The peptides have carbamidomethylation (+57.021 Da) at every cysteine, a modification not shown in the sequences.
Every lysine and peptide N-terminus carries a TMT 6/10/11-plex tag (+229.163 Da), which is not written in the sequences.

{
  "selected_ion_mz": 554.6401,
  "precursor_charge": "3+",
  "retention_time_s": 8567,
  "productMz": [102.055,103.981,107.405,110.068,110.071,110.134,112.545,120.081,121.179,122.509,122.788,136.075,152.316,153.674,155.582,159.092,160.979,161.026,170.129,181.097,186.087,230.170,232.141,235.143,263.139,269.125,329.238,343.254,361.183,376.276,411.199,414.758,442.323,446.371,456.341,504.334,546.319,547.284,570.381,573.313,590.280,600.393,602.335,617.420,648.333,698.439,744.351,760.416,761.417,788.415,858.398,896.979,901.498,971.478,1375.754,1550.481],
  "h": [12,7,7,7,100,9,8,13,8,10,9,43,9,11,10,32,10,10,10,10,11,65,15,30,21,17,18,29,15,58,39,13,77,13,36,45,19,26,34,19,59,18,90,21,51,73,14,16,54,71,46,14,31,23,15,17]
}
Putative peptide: AVSDWLITSVEGR
P(correct): 0.98
PTMs: only the fixed ones; Molecular formula: C71[13C]4H121N18[15N]O23; Precursor mass error: -0.2 ppm; Explained intensity: 32%; Bond coverage: 7 of 12; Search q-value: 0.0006
Ion assignments:
232.14: y2
361.18: y3
181.10: y3++
547.28: y5
648.33: y6
761.42: y7
602.34: b4
788.42: b5
901.50: b6
760.42: a5
102.06: imm. E
159.09: imm. W
230.17: intact tag

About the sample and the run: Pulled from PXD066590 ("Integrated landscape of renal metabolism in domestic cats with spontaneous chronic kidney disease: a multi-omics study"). The origin of the sample is Felis catus. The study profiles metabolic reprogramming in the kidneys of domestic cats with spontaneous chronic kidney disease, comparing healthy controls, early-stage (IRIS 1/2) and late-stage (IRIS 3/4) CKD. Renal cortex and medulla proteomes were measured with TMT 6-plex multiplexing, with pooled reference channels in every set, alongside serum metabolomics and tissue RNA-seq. Sample conditions: material: kidney medulla. The proteins had been digested by trypsin. The data come from Orbitrap Fusion Lumos.